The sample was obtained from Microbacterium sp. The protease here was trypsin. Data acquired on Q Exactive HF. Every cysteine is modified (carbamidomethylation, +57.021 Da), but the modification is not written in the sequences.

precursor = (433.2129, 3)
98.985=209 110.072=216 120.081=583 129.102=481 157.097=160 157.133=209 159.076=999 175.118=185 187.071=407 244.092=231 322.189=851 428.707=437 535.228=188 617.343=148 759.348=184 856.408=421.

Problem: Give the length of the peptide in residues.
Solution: The peptide has 13 residues.

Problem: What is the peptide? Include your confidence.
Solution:
1. DAGVVPGAHGDFR, secure, 99%

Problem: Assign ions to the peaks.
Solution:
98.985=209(?) 110.072=216(H immonium) 120.081=583(F immonium) 129.102=481(int. GV-CO) 157.097=160(int. GV) 157.133=209(?) 159.076=999(a2) 175.118=185(y1) 187.071=407(b2) 244.092=231(b3) 322.189=851(y2) 428.707=437(y8(2+)) 535.228=188(int. PGAHGD) 617.343=148(?) 759.348=184(y7) 856.408=421(y8).

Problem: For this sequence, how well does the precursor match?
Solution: Calc. m/z 433.2143, error -3.3 ppm.

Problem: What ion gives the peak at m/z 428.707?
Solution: The peak at m/z 428.707 is the ion y8(2+), which here means the last 8 residues (PGAHGDFR), charge 2+.

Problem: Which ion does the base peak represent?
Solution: The ion at m/z 159.076 is a2, corresponding to the first 2 residues (DA), charge 1+, minus CO.